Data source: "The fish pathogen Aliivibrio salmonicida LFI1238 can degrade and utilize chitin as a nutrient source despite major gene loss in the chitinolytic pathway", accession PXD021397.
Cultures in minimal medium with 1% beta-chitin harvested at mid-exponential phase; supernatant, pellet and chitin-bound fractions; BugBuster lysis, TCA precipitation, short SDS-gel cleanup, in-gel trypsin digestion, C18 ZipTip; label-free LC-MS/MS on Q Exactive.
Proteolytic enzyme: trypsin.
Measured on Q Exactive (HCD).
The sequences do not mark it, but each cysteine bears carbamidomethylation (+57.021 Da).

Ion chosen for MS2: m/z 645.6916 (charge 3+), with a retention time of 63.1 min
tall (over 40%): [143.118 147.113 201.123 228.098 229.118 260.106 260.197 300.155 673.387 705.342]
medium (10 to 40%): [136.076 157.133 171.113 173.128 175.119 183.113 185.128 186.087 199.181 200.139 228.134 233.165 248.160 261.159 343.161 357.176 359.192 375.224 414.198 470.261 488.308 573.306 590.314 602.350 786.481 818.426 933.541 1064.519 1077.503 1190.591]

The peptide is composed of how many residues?
It contains 18 residues.

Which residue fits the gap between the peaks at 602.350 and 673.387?
The step is 71.037; alanine (A) has residue mass 71.037 and matches it.

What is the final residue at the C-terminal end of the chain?
The residue is lysine (K).

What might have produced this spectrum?
VCLSLISGTAFLANIDIK
Reliability: 99%
Alternatives: none close

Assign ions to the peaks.
m/z 673.387: y6
m/z 147.113: y1
m/z 260.197: y2
m/z 260.106: b2
m/z 933.541: y8
m/z 343.161: NID internal
m/z 602.350: y5
m/z 414.198: ANID internal
m/z 375.224: y3
m/z 573.306: b5
m/z 359.192: ISGT internal
m/z 488.308: y4

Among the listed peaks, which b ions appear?
b2 and b5.

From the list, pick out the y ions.
y1, y2, y3, y4, y5, y6 and y8.